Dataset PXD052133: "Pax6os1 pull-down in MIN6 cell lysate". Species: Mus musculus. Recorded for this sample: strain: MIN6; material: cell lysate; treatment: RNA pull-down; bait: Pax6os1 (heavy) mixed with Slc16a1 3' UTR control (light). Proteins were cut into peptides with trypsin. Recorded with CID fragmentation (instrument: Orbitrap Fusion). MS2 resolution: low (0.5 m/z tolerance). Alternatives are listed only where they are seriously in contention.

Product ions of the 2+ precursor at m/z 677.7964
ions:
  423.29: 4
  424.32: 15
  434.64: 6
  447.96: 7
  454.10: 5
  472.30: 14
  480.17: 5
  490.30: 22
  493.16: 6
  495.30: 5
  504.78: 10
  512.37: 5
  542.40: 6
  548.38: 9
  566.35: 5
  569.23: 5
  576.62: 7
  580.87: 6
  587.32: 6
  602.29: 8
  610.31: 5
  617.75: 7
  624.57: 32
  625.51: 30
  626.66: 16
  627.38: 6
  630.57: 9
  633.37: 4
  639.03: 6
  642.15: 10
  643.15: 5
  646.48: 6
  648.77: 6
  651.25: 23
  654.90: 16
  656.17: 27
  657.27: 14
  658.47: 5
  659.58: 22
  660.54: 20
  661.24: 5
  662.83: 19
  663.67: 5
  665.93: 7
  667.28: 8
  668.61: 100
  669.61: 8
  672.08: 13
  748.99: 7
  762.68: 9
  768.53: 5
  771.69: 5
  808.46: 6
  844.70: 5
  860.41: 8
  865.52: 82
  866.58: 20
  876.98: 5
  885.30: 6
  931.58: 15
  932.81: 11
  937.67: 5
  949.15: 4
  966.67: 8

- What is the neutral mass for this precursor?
  With 1.00728 as the proton mass, (m/z − 1.00728) × 2 = 1353.578 Da.

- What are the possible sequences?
  SGDETPGSEAPGDK(+8) (very high, 99%)

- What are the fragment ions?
  y4: 424.32
b5-18: 472.30
b5: 490.30
y5: 495.30
y11(2+): 548.38
b6: 587.32
y6: 624.57
prec-18(2+): 668.61
y8: 768.53
b9: 860.41
y9: 865.52
y9 isotope: 866.58
b10: 931.58
y10: 966.67

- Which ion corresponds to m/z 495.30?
  At m/z 495.30: y5, corresponding to the last 5 residues (APGDK), charge 1+.